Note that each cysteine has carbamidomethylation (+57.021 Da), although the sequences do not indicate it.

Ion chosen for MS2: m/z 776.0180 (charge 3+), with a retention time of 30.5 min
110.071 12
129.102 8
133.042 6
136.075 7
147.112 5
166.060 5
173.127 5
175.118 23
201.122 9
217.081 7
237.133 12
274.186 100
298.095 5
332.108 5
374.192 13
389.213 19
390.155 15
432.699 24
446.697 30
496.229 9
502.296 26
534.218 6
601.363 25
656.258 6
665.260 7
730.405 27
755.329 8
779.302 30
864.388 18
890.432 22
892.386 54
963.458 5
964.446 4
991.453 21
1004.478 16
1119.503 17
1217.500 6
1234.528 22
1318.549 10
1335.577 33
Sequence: VHHCMGGLVTDDNCEVLDVR 0.99
PTMs: only the fixed ones | Chemical formula: C94H152N30O33S3 | Calculated mass: 2325.0300 Da | Precursor error: +0.9 ppm | Share of listed intensity explained: 90% | Bonds covered: 17 of 19 | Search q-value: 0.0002 | Order not shown by the fragments: V1-H2
Assigned peaks:
110.071 12 imm(H)
129.102 8 n/a
133.042 6 imm(C(cam))
136.075 7 n/a
147.112 5 n/a
166.060 5 n/a
173.127 5 int(VT-CO)
175.118 23 y1
201.122 9 int(VT)
217.081 7 int(TD)
237.133 12 b2
274.186 100 y2
298.095 5 int(HC)
332.108 5 int(TDD)
374.192 13 b3
389.213 19 y3
390.155 15 b7++
432.699 24 n/a
446.697 30 b8++
496.229 9 b9++
502.296 26 y4
534.218 6 b4
601.363 25 y5
656.258 6 n/a
665.260 7 b5
730.405 27 y6
755.329 8 n/a
779.302 30 b7
864.388 18 a8
890.432 22 y7
892.386 54 b8
963.458 5 a9
964.446 4 n/a
991.453 21 b9
1004.478 16 y8
1119.503 17 y9
1217.500 6 y10-NH3
1234.528 22 y10
1318.549 10 y11-NH3
1335.577 33 y11

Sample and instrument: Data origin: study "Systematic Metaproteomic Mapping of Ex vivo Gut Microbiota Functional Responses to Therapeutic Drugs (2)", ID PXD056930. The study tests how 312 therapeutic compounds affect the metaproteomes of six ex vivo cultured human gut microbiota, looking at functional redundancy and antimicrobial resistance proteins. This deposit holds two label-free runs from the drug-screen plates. The sample: organism: human gut metagenome; material: feces (ex vivo cultured gut microbiota). The peptides come from proteins digested with trypsin. Instrument: Orbitrap Exploris 480, HCD.